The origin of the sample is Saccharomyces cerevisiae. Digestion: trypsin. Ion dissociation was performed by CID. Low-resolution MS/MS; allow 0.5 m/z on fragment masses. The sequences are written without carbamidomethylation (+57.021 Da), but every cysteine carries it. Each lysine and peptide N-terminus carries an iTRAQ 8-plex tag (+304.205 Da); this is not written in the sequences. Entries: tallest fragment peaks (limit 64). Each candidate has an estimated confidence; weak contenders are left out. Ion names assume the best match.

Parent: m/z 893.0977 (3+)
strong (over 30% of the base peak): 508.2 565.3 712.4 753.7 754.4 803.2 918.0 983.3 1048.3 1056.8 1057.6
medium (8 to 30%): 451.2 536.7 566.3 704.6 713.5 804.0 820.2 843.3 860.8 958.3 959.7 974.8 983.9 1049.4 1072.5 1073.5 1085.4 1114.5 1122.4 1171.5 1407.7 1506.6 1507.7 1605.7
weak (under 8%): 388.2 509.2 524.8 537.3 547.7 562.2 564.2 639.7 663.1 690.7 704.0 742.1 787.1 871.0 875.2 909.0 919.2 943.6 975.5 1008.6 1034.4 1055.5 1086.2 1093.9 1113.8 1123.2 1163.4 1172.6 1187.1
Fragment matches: 451.2: y1 +K, 508.2: y2 +G, 565.3: y3 +G, 712.4: y4 +F, 843.3: y5 +M, 1072.5: y7 +ND, 536.7: y7(2+), 1171.5: y8 +V, 1122.4: y17(2+), 562.2: b2 +EQ, 820.2: b4 +EE, 1163.4: b7 +EVD, 639.7: b8(2+) +D, 1407.7: b9 +E, 704.6: b9(2+), 1506.6: b10 +V, 753.7: b10(2+), 1605.7: b11 +V, 803.2: b11(2+), 860.8: b12(2+) +N, 918.0: b13(2+) +D, 983.3: b14(2+) +M, 1056.8: b15(2+) +F, 1085.4: b16(2+) +G, 1114.5: b17(2+) +G, 1055.5: y7-NH3, 909.0: b13-H2O(2+), 1048.3: b15-H2O(2+) or b6, 509.2: y2 isotope, 566.3: y3 isotope, 713.5: y4 isotope, 1073.5: y7 isotope, 1172.6: y8 isotope, 1507.7: b10 isotope
Candidate sequences:
#1 EQEEEVDDEVVNDMFGGK (99%)
Modifications: only the fixed ones; Molecular formula: C99[13C]14H177N27[15N]2O43S; Precursor mass error: +1.0 ppm; Explained intensity: 73%; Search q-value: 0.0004; Source protein: Eukaryotic peptide chain release factor GTP-binding subunit (SUP35, P05453); Protein positions: 241-258; Organism: Saccharomyces cerevisiae; Observed mass: 2676.271 Da